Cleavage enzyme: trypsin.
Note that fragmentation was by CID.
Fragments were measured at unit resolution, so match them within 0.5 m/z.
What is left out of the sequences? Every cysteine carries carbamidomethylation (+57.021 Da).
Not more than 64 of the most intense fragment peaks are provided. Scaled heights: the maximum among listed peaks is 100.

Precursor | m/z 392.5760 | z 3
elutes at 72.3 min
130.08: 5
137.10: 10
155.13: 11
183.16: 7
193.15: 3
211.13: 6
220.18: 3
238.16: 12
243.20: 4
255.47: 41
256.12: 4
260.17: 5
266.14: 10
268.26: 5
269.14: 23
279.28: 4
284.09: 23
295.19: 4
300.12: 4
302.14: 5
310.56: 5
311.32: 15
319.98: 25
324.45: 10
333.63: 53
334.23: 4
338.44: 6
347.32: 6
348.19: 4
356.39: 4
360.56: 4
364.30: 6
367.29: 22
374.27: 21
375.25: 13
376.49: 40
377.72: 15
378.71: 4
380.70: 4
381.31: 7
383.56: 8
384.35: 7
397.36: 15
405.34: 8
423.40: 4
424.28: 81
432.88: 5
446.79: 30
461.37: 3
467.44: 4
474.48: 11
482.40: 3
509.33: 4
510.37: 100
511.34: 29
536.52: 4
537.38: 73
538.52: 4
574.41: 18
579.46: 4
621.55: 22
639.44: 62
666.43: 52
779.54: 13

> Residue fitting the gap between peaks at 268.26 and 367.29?
That is a gap of 99.03, so it matches valine (V) (residue mass 99.07).

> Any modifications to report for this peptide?
Yes. To be listed: a heavy SILAC label on R1 and a heavy SILAC label on K10.

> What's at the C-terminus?
K, lysine.

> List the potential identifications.
R[Label:13C(6)15N(4)]TVGLELLEK[Label:13C(6)15N(2)] (secure)

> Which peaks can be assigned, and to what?
y1-H2O at 137.10 | y1 at 155.13 | y2-H2O at 266.14 | b2 at 268.26 | b5^2+ at 269.14 | y2 at 284.09 | y5-H2O^2+ at 311.32 | b6^2+ at 333.63 | b3 at 367.29 | y6^2+ at 376.49 | y3 at 397.36 | y7^2+ at 405.34 | b4 at 424.28 | b8^2+ at 446.79 | y4 at 510.37 | b5 at 537.38 | b5 iso1 at 538.52 | y5 at 639.44 | b6 at 666.43 | b7 at 779.54

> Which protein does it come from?
Aminomethyltransferase (gcvT, A6QH81), residues 284 to 293.

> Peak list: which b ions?
b2, b3, b4, b5, b6, b7 and b8.